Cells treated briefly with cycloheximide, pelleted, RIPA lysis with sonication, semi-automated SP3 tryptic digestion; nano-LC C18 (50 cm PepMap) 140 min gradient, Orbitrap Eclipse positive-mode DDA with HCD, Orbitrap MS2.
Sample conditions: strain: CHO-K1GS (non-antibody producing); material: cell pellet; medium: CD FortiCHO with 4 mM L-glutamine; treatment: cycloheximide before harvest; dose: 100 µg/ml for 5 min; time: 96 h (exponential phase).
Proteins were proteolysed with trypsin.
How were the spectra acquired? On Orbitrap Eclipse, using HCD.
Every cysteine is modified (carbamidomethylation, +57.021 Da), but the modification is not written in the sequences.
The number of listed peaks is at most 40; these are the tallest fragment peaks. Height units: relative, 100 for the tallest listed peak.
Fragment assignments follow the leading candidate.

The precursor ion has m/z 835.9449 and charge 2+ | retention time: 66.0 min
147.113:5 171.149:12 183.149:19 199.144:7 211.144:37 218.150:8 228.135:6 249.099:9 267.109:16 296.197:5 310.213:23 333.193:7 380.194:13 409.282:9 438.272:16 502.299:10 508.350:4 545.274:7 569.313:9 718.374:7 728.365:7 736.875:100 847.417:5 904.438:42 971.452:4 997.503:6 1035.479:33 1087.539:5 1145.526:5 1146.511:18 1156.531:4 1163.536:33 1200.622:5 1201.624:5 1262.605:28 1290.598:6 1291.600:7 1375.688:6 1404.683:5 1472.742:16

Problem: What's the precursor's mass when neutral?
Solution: Evaluating 2 × (m/z − 1.00728) gives 1669.875 Da.

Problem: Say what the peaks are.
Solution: 147.113 y1; 218.150 y2; 502.299 y5; 718.374 y7; 847.417 y8; 904.438 y9; 1035.479 y10; 1163.536 y11; 1262.605 y12; 1375.688 y13; 1472.742 y14; 736.875 y14++; 199.144 b2; 296.197 b3; 409.282 b4; 508.350 b5; 1145.526 y11-H2O; 1146.511 y11-NH3; 728.365 y14-NH3++; 171.149 a2; 183.149 PL-CO internal; 211.144 PL internal; 228.135 VQ internal; 310.213 VPL internal; 438.272 PLVQ internal; 569.313 PLVQM internal

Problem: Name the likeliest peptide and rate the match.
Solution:
1. VVPLVQMGETDANVAK (confident)